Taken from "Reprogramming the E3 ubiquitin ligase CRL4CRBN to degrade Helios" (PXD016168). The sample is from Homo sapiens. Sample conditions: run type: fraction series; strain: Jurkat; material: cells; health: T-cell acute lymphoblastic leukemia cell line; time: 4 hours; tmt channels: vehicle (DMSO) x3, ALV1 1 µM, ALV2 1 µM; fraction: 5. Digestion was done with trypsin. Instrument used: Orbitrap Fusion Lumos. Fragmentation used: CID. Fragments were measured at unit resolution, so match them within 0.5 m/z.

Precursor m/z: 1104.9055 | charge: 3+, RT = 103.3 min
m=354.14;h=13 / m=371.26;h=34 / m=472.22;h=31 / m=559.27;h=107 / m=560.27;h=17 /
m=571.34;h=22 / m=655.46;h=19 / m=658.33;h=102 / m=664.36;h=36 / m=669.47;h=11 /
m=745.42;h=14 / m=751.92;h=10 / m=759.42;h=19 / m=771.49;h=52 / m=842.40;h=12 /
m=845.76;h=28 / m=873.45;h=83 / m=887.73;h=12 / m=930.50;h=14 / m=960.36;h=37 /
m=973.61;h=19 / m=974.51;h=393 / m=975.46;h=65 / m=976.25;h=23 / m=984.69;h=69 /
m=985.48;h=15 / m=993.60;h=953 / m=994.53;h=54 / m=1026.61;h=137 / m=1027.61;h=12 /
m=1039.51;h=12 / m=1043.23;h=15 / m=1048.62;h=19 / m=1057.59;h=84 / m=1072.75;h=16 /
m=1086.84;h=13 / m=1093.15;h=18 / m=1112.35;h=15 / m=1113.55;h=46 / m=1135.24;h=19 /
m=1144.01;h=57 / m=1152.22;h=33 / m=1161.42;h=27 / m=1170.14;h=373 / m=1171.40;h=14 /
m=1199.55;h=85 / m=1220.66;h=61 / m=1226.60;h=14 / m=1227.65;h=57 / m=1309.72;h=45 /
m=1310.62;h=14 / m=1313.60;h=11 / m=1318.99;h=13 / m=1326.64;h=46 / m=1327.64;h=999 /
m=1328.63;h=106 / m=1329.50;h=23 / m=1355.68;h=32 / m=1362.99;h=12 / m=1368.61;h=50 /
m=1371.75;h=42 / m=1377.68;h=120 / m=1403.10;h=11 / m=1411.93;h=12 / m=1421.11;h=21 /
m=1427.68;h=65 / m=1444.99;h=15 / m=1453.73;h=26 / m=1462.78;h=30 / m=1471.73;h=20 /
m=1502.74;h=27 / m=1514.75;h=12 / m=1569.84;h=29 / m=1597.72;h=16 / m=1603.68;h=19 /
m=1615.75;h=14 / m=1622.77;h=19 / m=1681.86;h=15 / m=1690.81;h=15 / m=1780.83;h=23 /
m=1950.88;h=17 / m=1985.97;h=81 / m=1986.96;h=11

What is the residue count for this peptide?
Length: 29 residues.

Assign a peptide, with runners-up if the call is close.
(+229.16)-NQVSSQTPQQPPTSTFQNSPSALVSTPVR, probability 0.99

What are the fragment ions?
m/z 371.26: y3+
m/z 559.27: y5+
m/z 771.49: y7+
m/z 1026.61: y10+
m/z 1113.55: y11+
m/z 1227.65: y12+
m/z 1355.68: y13+
m/z 1502.74: y14+
m/z 1690.81: y16+
m/z 845.76: y16++
m/z 1985.97: y19+
m/z 993.60: y19++
m/z 1057.59: y20++
m/z 1170.14: y22++
m/z 1220.66: y23++
m/z 1371.75: y26++
m/z 571.34: b3+
m/z 873.45: b6+
m/z 974.51: b7+
m/z 1199.55: b9+
m/z 1327.64: b10+
m/z 664.36: b10++
m/z 1144.01: b19++
m/z 1377.68: b24++
m/z 1569.84: b28++
m/z 984.69: y19-H2O++
m/z 1309.72: b10-H2O+
m/z 1368.61: b24-H2O++
m/z 1462.78: b26-H2O++
m/z 658.33: y6+ or b4+
m/z 560.27: y5+ isotope
m/z 975.46: b7+ isotope
m/z 1027.61: y10+ isotope
m/z 1310.62: b10-H2O+ isotope
m/z 1328.63: b10+ isotope
m/z 1986.96: y19+ isotope